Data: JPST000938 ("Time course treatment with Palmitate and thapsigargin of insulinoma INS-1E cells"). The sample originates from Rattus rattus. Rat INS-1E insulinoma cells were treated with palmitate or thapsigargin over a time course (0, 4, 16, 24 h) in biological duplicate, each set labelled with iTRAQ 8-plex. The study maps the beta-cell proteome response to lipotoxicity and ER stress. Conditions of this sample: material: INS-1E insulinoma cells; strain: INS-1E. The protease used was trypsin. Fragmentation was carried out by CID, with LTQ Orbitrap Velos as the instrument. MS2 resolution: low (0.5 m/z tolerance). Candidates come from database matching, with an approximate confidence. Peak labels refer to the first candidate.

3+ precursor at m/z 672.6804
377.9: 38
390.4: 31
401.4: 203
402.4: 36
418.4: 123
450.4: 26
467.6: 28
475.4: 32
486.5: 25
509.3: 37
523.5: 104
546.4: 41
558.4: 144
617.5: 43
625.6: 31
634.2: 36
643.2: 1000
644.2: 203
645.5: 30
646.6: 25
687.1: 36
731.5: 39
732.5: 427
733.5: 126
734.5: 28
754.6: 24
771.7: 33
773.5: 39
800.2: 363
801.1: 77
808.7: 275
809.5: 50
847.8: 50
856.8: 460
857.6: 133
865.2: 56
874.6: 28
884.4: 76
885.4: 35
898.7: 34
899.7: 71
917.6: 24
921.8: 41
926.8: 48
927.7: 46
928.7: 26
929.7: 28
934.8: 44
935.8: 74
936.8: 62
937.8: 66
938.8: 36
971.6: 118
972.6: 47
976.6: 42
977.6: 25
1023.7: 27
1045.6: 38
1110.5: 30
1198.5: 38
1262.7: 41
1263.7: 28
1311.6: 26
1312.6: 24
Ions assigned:
y3 +ILR 401.4
y6 +EQD 773.5
y7 +T 874.6
y8 +P 971.6
y8²⁺ 486.5
y10 +YQ 1262.7
y13²⁺ +AAD(na) 771.7
y14²⁺ +G 800.2
b1 +(itraq8)-I 418.4
b2 +G 475.4
b3 +A 546.4
b4 +A 617.5
b5 +D(na) 754.6
b6 +Y 917.6
b7 +Q 1045.6
b7²⁺ 523.5
b12²⁺ 808.7
a1 390.4
y3 13C 402.4
y8 13C 972.6
y10 13C 1263.7
Proposed sequence: (itraq8)-IGAADYQPTEQDILR, carrying a sodium ion in place of a proton (+21.982 Da) at an undetermined site (prob. 90%)
Protein: Guanine nucleotide-binding protein G(o) subunit alpha (Gnao1, P59215)
Neutral mass: 2015.019 Da